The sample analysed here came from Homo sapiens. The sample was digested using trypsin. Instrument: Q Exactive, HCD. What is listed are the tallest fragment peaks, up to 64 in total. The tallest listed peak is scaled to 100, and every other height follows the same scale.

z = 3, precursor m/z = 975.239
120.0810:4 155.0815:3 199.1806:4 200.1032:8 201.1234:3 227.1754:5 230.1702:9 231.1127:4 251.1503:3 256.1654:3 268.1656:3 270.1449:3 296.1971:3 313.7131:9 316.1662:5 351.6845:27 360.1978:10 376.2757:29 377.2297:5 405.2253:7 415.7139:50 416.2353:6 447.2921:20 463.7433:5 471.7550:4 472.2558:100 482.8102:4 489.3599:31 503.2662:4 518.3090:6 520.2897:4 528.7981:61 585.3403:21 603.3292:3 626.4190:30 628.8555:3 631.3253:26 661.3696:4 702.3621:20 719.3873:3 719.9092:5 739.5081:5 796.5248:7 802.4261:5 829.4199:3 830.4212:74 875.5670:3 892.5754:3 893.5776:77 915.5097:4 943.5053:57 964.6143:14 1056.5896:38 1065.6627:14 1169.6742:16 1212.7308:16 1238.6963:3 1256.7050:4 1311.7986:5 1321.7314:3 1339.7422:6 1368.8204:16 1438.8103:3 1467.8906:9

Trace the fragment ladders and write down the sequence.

Precursor: m/z 975.239; charge: 3+; neutral mass: 2922.695 Da.

The y series goes from the C-terminus, and its starting value is water plus a proton (19.018):
y1 376.2757: +357.2579 = K(+229.16)
y2 489.3599: +113.0842 = L/I
y3 626.4190: +137.0591 = H
y4 739.5081: +113.0891 = L/I
y5 796.5248: +57.0167 = G
y6 893.5776: +97.0528 = P
y7 964.6143: +71.0367 = A
y8 1065.6627: +101.0484 = T
y9 1212.7308: +147.0681 = F
y10 1311.7986: +99.0678 = V
y11 1368.8204: +57.0218 = G
y12 1467.8906: +99.0702 = V
From the final y ion to the whole peptide (MH+): 1455.81 = an unresolved gap

b series | from N-terminus | start H+ (1.007):
b ion 416.2353: +415.2280 = a gap (could be W, or A + D, or E + G, after taking off the terminal +229.16, in either order)
b ion 503.2662: +87.0309 = S
b ion 631.3253: +128.0591 = Q
b ion 702.3621: +71.0368 = A
b ion 830.4212: +128.0591 = Q
b ion 943.5053: +113.0841 = L/I
b ion 1056.5896: +113.0843 = L/I
b ion 1169.6742: +113.0846 = L/I
b ion 1256.7050: +87.0308 = S

Across the two ladders, b 1256.7050 to the complement of y 1467.8906: 200.11 = a gap (could be L/I + S, or T + V, in either order)

What the steps support is [gap 415.2280]SQAQLLLS[gap 200.11]VGVFTAPGLHLK[+229.1629]; they leave the rest open. Leu and Ile weigh the same, so both are written L.

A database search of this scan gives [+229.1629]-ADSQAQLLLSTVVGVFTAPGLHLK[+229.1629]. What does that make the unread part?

[+229.1629]-AD weighs 415.227, for the gap of 415.2280.
TV weighs 200.116, for the gap of 200.11.
Whole peptide: calculated 2922.695 Da, measured 2922.695.

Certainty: 99%
Annotated peaks:
- 120.0810: imm(F)
- 155.0815: internal PG
- 199.1806: internal LL-CO
- 200.1032: internal QA
- 201.1234: internal LS
- 227.1754: internal LL
- 230.1702: tag ion
- 251.1503: internal LH
- 256.1654: internal VVG
- 268.1656: internal PGL
- 270.1449: internal TAP
- 313.7131: y3++
- 376.2757: y1+
- 405.2253: internal PGLH
- 416.2353: b2+
- 447.2921: y6++
- 482.8102: y7++
- 489.3599: y2+
- 503.2662: b3+
- 518.3090: internal PGLHL
- 603.3292: a4+
- 626.4190: y3+
- 631.3253: b4+
- 702.3621: b5+
- 739.5081: y4+
- 796.5248: y5+
- 802.4261: a6+
- 830.4212: b6+
- 893.5776: y6+
- 915.5097: a7+
- 943.5053: b7+
- 964.6143: y7+
- 1056.5896: b8+
- 1065.6627: y8+
- 1169.6742: b9+
- 1212.7308: y9+
- 1238.6963: b10-H2O+
- 1256.7050: b10+
- 1311.7986: y10+
- 1339.7422: b11-H2O+
- 1368.8204: y11+
- 1438.8103: b12-H2O+
- 1467.8906: y12+